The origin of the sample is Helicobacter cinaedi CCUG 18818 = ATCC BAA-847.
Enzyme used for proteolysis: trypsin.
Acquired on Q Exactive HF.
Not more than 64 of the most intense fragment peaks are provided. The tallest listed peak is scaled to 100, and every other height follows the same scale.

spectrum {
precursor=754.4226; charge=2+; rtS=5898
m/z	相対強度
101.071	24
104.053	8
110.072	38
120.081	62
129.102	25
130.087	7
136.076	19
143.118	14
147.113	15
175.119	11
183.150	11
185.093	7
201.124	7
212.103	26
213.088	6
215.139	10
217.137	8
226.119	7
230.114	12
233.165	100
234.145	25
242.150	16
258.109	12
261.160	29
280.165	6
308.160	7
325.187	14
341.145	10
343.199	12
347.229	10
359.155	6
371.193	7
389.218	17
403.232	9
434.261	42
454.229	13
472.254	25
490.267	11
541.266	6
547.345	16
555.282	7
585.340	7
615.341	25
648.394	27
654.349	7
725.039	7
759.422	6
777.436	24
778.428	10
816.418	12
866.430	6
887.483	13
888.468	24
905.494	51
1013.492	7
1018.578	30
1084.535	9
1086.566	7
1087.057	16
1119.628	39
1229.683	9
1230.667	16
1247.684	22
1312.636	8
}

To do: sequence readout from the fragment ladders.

The precursor ion (m/z 754.4226, charge 2+) has a neutral mass of 1506.831 Da.

The y series is read from the C-terminus and starts from water plus a proton (19.018):
y1 147.113: +128.095 = K
y2 234.145: +87.032 = S
y3 347.229: +113.084 = L/I
y4 434.261: +87.032 = S
y5 547.345: +113.084 = L/I
y6 648.394: +101.049 = T
y7 777.436: +129.042 = E
y8 905.494: +128.058 = Q
y9 1018.578: +113.084 = L/I
y10 1119.628: +101.050 = T
y11 1247.684: +128.056 = Q
Between the last y ion and the whole peptide (MH+): 260.15 = possibly F + L/I

For the b series, read from the N-terminus and start from a proton (1.007):
b2 261.160: +260.153 = possibly F + L/I
b3 389.218: +128.058 = Q
b4 490.267: +101.049 = T

So far the sequence reads {260.153}QTLQETLSLSK, with masses in place of the unread parts. L stands for leucine or isoleucine, which have the same mass.

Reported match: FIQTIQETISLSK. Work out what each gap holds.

FI accounts for the 260.153 gap (calc. 260.152).
Its calculated mass is 1506.829 Da, and the precursor gives 1506.831.

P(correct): 99%
Assignments: 233.17 a2, 120.08 F immonium, 905.49 y8, 434.26 y4, 1119.63 y10, 1018.58 y9, 261.16 b2, 648.39 y6, 212.10 int(QT-18), 615.34 y11-18^2, 472.25 b4-18, 129.10 y1-18, 234.15 y2, 777.44 y7, 888.47 y8-17, 101.07 Q immonium, 1247.68 y11, 389.22 b3, 1230.67 y11-17, 547.35 y5, 242.15 int(IQ), 147.11 y1, 325.19 int(IQT-18), 887.48 y8-18, 230.11 int(QT), 343.20 int(IQT), 258.11 int(QE), 490.27 b4, 347.23 y3, 215.14 int(TI), 341.15 int(QET-18), 1229.68 y11-18, 130.09 y1-17, 201.12 int(IS), 371.19 int(IQE), 585.34 b5-18, 759.42 y7-18, 359.16 int(QET)